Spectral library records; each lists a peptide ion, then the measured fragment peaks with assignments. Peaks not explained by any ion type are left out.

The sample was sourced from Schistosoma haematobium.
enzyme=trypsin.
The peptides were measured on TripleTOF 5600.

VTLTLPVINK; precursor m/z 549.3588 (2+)
86.095 41 immonium L/I
173.130 24 a2
183.112 12 b2-H2O
201.121 41 b2
261.156 38 y2
296.191 19 b3-H2O
310.216 16 LPV internal
374.247 38 y3
397.251 21 b4-H2O
411.272 21 TLPV internal
415.269 12 b4
570.373 100 y5
683.468 33 y6
784.502 76 y7
897.593 48 y8
998.656 19 y9
Match probability: 0.99